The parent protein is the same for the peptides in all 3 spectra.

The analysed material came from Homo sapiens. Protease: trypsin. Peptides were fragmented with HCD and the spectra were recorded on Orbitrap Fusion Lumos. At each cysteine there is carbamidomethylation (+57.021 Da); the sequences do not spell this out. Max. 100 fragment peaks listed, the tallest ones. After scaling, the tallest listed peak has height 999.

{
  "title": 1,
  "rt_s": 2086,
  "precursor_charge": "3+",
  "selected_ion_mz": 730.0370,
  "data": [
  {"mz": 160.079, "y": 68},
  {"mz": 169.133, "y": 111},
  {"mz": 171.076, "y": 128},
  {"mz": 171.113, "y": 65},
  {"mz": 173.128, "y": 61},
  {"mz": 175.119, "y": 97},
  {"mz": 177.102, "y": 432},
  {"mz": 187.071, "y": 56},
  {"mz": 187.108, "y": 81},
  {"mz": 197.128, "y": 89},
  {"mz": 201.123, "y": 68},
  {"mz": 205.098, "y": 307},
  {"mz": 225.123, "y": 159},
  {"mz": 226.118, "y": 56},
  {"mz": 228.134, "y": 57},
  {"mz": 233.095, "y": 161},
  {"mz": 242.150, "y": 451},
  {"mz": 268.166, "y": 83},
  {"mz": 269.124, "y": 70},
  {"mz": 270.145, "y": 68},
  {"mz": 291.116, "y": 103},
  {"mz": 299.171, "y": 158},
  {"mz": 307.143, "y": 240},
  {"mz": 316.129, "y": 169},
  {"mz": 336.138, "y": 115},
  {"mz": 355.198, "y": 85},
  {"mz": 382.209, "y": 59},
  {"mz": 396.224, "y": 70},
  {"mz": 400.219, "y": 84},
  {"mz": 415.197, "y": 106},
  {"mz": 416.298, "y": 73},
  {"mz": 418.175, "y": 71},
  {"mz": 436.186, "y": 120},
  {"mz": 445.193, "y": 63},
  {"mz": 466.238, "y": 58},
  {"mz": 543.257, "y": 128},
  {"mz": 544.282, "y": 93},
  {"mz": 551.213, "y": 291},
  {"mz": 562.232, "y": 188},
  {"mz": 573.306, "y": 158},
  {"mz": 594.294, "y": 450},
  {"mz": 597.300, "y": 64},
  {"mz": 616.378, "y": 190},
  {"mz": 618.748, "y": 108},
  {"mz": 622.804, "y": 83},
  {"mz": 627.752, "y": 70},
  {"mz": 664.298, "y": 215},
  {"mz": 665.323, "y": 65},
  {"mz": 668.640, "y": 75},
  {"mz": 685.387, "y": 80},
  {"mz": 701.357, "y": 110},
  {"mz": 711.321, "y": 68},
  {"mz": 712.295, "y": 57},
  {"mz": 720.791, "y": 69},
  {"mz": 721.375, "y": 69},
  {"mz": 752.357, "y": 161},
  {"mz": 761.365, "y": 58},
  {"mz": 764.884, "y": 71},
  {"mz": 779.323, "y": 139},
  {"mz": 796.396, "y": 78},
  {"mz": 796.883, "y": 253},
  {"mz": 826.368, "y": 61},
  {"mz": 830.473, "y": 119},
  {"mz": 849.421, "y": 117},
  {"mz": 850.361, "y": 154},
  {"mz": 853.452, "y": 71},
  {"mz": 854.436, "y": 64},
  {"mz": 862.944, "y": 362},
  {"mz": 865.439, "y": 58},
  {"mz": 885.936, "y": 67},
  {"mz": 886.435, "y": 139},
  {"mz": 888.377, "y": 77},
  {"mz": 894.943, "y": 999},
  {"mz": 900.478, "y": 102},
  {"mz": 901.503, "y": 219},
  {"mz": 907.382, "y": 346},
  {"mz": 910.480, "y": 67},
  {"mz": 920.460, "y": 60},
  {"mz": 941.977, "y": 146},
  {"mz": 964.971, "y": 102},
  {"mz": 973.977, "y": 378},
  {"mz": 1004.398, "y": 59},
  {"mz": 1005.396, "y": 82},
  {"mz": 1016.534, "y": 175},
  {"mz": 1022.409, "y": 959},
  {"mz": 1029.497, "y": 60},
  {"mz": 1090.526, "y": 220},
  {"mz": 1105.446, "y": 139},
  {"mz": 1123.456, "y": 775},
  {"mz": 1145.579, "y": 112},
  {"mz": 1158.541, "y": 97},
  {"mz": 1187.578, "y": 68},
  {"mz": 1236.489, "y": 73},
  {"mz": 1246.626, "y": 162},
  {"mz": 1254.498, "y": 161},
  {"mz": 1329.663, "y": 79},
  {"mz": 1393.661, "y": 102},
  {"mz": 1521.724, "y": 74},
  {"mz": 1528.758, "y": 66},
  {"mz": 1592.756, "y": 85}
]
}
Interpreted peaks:
y3 +RLK: 416.298
y5 +AE: 616.378
y7 +VD: 830.473
y8 +A: 901.503
y9 +D: 1016.534
y10 +E: 1145.579
y11 +T: 1246.626
y12 +M[Oxidation]: 1393.661
y13 +Q: 1521.724
y13++: 761.365
y14 +A: 1592.756
y14++: 796.883
y16++ +PV: 894.943
y18++ +GT: 973.977
b2 +LQ: 242.150
b3 +G: 299.171
b4 +T: 400.219
y12-CH4SO: 1329.663
y13-H2O++: 752.357
y14-CH4SO: 1528.758
y14-CH4SO++: 764.884
y16-CH4SO++: 862.944
y16-H2O++: 885.936
y16-NH3++: 886.435
y18-CH4SO++: 941.977
y19-NH3++: 1029.497
b2-NH3: 225.123
b4-H2O: 382.209
int(PVA): 268.166
int(GTPV): 355.198
int(PVAQ): 396.224
int(PVAQM[Oxidation]): 543.257
Putative peptide: LQGTPVAQM[Oxidation]TEDAVDAERLK - confident

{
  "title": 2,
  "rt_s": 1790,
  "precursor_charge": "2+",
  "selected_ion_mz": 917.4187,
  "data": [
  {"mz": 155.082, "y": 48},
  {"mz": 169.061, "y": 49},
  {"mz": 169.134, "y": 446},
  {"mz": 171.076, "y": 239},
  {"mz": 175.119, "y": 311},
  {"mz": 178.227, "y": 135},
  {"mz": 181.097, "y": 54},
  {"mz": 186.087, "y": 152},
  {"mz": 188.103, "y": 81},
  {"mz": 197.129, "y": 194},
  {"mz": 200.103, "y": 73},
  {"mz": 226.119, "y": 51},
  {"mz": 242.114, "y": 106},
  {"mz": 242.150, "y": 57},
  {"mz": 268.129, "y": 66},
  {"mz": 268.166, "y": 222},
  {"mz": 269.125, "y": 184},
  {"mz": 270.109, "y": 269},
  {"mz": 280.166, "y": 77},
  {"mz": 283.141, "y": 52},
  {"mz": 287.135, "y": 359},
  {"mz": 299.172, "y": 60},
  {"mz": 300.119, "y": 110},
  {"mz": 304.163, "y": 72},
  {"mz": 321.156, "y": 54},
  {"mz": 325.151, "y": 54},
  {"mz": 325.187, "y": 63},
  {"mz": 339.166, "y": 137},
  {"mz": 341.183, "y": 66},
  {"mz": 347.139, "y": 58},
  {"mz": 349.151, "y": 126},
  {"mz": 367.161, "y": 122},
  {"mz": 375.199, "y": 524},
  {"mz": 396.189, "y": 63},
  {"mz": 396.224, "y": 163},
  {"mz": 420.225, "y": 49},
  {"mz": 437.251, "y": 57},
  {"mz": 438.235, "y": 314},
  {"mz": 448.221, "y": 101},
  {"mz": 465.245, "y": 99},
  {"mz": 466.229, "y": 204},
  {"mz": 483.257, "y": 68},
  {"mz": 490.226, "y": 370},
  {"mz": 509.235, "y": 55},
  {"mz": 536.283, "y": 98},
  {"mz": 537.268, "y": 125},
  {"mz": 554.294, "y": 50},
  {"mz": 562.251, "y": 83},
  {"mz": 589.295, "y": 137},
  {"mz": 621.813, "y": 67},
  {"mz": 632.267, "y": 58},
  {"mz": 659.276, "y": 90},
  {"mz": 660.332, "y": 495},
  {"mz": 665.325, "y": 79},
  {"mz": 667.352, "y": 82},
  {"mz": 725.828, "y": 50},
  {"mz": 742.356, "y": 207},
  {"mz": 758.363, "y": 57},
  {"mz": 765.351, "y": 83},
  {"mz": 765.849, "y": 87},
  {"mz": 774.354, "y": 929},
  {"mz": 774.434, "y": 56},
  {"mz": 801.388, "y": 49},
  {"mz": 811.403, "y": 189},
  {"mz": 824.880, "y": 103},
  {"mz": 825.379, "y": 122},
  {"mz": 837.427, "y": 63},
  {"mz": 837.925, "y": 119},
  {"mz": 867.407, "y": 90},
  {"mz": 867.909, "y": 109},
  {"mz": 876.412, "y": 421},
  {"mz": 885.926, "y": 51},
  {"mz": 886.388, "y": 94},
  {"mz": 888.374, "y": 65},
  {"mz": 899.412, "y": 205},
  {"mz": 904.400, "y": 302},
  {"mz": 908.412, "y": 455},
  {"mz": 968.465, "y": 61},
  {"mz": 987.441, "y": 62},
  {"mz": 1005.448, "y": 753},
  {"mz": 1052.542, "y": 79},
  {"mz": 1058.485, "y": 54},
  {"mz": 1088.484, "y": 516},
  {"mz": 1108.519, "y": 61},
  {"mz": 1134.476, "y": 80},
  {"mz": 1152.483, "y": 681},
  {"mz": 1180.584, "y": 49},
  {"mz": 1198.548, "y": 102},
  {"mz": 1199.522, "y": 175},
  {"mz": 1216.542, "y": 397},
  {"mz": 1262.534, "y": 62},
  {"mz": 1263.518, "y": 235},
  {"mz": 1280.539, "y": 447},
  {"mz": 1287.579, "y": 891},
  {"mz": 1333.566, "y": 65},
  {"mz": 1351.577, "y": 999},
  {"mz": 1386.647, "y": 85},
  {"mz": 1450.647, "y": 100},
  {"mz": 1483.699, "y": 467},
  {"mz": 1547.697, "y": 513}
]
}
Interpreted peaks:
y1 +R: 175.119
y2 +E: 304.163
y3 +A: 375.199
y4 +D: 490.226
y5 +V: 589.295
y6 +A: 660.332
y8 +ED: 904.400
y9 +T: 1005.448
y10 +M[Oxidation]: 1152.483
y11 +Q: 1280.539
y12 +A: 1351.577
y13 +V: 1450.647
y13++: 725.828
y14 +P: 1547.697
y14++: 774.354
y15++ +T: 824.880
b2 +QG: 186.087
b3 +T: 287.135
b5 +PV: 483.257
b6 +A: 554.294
y8-H2O: 886.388
y9-H2O: 987.441
y10-CH4SO: 1088.484
y10-H2O: 1134.476
y11-CH4SO: 1216.542
y11-H2O: 1262.534
y11-NH3: 1263.518
y11-NH3++: 632.267
y12-CH4SO: 1287.579
y12-H2O: 1333.566
y13-CH4SO: 1386.647
y14-CH4SO: 1483.699
y14-CH4SO++: 742.356
y14-H2O++: 765.351
b2-NH3: 169.061
b3-H2O: 269.125
b3-NH3: 270.109
b4-NH3: 367.161
b5-H2O: 465.245
b5-NH3: 466.229
b6-H2O: 536.283
b6-NH3: 537.268
b7-NH3: 665.325
precursor-H2O++: 908.412
int(PV-CO): 169.134
int(PV): 197.129
int(AQ): 200.103
int(PVA): 268.166
int(VAQ): 299.172
int(AQM[Oxidation]): 347.139
int(PVAQ): 396.224
y14-H2O++ isotope: 765.849
y15++ isotope: 825.379
Putative peptide: QGTPVAQM[Oxidation]TEDAVDAER - confident

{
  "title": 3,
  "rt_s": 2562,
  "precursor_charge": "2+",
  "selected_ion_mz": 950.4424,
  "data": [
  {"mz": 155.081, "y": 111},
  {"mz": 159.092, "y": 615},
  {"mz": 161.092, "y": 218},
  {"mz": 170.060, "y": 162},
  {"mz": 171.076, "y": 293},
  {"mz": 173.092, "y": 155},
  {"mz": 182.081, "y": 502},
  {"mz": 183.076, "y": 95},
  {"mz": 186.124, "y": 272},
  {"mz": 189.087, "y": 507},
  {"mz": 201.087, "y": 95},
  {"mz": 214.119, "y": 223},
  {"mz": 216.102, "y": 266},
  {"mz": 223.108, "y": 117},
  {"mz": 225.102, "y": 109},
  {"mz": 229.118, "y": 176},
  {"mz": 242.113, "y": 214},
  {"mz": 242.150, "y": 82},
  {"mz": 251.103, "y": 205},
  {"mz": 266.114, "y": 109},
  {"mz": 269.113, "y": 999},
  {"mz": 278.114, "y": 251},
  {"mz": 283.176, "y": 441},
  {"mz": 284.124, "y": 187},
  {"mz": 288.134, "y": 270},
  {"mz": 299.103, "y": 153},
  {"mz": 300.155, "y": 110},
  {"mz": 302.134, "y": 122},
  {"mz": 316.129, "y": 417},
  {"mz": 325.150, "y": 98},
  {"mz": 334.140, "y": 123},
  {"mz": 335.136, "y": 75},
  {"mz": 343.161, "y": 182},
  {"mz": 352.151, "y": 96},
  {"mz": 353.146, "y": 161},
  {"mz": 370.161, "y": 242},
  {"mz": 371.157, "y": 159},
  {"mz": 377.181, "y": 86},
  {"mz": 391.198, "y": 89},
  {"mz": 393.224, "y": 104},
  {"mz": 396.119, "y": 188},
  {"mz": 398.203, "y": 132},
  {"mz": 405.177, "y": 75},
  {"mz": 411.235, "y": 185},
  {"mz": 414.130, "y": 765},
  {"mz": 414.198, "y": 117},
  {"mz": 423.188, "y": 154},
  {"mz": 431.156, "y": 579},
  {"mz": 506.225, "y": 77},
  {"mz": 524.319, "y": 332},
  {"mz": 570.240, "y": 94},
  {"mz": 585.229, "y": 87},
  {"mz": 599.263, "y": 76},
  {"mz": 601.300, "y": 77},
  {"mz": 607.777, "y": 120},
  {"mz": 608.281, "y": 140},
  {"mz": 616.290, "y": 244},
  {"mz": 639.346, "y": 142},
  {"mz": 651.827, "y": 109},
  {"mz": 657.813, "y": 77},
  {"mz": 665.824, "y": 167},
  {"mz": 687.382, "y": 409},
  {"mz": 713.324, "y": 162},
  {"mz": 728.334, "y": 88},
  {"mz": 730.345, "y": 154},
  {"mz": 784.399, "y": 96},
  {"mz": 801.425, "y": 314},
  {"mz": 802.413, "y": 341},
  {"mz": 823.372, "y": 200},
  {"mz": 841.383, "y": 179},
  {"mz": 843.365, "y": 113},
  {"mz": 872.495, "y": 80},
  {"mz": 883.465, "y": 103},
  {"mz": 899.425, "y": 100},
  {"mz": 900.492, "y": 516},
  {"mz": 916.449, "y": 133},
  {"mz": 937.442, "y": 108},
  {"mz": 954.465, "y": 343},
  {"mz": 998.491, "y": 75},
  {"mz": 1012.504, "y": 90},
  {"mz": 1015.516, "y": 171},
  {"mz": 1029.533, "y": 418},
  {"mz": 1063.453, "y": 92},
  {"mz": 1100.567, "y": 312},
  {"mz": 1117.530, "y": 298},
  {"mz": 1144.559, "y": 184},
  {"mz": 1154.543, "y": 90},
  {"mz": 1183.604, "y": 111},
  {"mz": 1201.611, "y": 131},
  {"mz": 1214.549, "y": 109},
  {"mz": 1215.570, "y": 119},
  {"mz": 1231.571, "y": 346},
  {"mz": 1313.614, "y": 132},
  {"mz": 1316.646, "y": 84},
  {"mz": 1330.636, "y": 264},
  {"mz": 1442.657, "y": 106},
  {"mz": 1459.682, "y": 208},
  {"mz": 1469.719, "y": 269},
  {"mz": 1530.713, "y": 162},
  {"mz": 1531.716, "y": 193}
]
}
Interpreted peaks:
y1 +Y: 182.081
y2 +S: 269.113
y3 +T: 370.161
y5 +EA: 570.240
y13: 1469.719
b2 +WE: 316.129
b3 +D: 431.156
b5 +PG: 585.229
b6 +K: 713.324
b7 +Q: 841.383
b8 +L: 954.465
b9 +Y: 1117.530
b10 +N: 1231.571
b10++: 616.290
b11 +V: 1330.636
b11++: 665.824
b12 +E: 1459.682
b12++: 730.345
b13 +A: 1530.713
y2-H2O: 251.103
y3-H2O: 352.151
y4-H2O: 423.188
b7-H2O: 823.372
b8-NH3: 937.442
b10-NH3: 1214.549
b10-NH3++: 607.777
b11-NH3: 1313.614
b12-NH3: 1442.657
a2: 288.134
int(PGK): 283.176
int(EAT-H2O): 284.124
int(VEA): 300.155
int(EAT): 302.134
int(NVE-H2O): 325.150
int(NVE): 343.161
int(YNV): 377.181
int(LYN): 391.198
int(DPGK): 398.203
int(PGKQ): 411.235
int(NVEA): 414.198
int(YNVE): 506.225
int(PGKQL): 524.319
int(PGKQLY): 687.382
W immonium: 159.092
b10-NH3++ isotope: 608.281
b13 isotope: 1531.716
Putative peptide: WEDPGKQLYNVEATSY - confident

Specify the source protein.
Complement C3 (C3, P01024).